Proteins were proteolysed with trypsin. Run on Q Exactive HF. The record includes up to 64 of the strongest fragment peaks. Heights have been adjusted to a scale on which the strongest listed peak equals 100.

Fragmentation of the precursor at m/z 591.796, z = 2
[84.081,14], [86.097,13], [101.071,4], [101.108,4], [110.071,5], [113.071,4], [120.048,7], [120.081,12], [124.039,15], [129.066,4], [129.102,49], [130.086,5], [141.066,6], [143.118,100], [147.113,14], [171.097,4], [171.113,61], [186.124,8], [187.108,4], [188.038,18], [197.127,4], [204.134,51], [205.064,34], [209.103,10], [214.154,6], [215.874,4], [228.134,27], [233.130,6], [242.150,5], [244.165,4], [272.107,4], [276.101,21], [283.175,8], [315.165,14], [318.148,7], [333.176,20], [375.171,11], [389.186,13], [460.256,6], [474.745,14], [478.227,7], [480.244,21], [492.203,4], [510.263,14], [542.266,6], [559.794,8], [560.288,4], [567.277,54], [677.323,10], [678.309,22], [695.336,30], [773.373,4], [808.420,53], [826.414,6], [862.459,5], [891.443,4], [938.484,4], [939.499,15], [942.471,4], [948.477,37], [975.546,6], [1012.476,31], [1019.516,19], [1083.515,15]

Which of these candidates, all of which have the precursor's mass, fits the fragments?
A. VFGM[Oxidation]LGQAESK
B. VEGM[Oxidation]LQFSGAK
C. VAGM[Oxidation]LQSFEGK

It's C: VAGM[Oxidation]LQSFEGK. b and y ions matched: 3 for A, 3 for B and 14 for C.

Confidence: confident
Interpreted peaks:
ion	m/z
y1 +K	147.11
y2 +G	204.13
y3 +E	333.18
y4 +F	480.24
y5 +S	567.28
y6 +Q	695.34
y7 +L	808.42
y8^2 +M[Oxidation]	478.23
y9 +G	1012.48
y10 +A	1083.52
y10^2	542.27
b2 +VA	171.11
b3 +G	228.13
b4 +M[Oxidation]	375.17
y1-H2O	129.10
y1-NH3	130.09
y2-H2O	186.12
y2-NH3	187.11
y3-H2O	315.17
y6-H2O	677.32
y6-NH3	678.31
y9-CH4SO	948.48
y10-CH4SO	1019.52
y10-CH4SO^2	510.26
a2	143.12
p-CH4SO^2	559.79
int(AG)	129.07
int(GM[Oxidation])	205.06
int(LQ-CO)	214.15
int(LQ)	242.15
int(AGM[Oxidation])	276.10
int(GM[Oxidation]L)	318.15
int(M[Oxidation]LQ)	389.19
imm. K-NH3	84.08
imm. L/I	86.10
imm. Q	101.07
imm. K	101.11
imm. F	120.08